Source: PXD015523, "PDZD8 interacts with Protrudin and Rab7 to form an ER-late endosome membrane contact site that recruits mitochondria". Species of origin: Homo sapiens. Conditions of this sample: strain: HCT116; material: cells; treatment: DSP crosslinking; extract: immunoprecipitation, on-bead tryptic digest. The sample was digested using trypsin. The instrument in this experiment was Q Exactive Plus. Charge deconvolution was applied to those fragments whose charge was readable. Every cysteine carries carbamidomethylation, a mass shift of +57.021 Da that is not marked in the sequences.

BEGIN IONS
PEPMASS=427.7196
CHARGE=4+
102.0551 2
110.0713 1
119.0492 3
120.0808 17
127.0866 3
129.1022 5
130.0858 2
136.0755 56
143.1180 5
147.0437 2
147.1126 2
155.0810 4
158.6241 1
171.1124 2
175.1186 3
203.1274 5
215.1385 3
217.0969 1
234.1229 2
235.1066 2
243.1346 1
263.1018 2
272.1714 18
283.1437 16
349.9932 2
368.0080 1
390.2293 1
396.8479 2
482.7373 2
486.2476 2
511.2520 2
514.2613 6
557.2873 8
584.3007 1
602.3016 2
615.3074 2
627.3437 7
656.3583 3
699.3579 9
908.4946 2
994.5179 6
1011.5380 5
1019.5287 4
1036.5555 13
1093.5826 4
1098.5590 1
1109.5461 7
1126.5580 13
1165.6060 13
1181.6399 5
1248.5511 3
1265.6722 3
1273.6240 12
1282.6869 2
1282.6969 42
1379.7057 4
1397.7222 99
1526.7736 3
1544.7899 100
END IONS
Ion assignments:
175.1186: y1 +R
272.1714: y2 +P
1011.5380: y9
1181.6399: y11 +AV
1282.6969: y12 +T
1397.7222: y13 +D
699.3579: y13^2
1544.7899: y14 +F
994.5179: y9-17
1093.5826: y10-17
1265.6722: y12-17
1379.7057: y13-18
1526.7736: y14-18
283.1437: a2
127.0866: internal-PG-28
143.1180: internal-AV-28
155.0810: internal-PG
171.1124: internal-AV
235.1066: internal-FD-28
263.1018: internal-FD
102.0551: imm. E
120.0808: imm. F
136.0755: imm. Y
Putative peptide: YFDTAVSRPGRGEPR - 0.99
Theoretical neutral mass: 1706.8489 Da
Precursor mass error: +0.3 ppm
Explained intensity: 74%
Cleavages seen: 7 of 14
Source protein: HLA class I histocompatibility antigen, C alpha chain (HLA-C, P10321)
Organism: Homo sapiens
Measured neutral mass: 1706.849 Da
Residues the ladder does not order: A5-V6, S7-E13